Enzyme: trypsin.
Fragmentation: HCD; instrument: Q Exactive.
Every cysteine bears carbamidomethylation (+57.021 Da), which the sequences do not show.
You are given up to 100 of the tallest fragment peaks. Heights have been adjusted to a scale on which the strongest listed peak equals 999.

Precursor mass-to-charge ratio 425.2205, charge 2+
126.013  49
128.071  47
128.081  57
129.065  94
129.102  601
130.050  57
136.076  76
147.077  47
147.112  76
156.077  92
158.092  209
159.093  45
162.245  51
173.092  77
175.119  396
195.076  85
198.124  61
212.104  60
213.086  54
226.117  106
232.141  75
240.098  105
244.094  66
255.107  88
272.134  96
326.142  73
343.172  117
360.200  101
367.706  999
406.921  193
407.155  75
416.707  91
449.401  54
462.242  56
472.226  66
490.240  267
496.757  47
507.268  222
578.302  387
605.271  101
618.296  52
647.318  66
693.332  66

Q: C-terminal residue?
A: Arginine, R.

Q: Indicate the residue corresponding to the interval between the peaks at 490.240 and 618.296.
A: Gap of 128.056 observed, consistent with residue mass 128.059 for glutamine (Q).

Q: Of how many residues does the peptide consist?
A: 7 amino acid residues.

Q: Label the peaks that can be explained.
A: y1+ +R 175.119 | y2+ +G 232.141 | y3+ +Q 360.200 | y4+ +F 507.268 | y5+ +A 578.302 | y6++ +R 367.706 | b2+ +DR 272.134 | b3+ +A 343.172 | b4+ +F 490.240 | b5+ +Q 618.296 | y1-NH3+ 158.092 | b2-NH3+ 255.107 | b3-NH3+ 326.142 | b4-H2O+ 472.226 | prec-NH3++ 416.707

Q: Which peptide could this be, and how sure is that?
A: DRAFQGR
Posterior probability: 0.99

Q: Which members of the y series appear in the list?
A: y1, y2, y3, y4, y5 and y6.

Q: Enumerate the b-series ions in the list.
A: b2, b3, b4 and b5.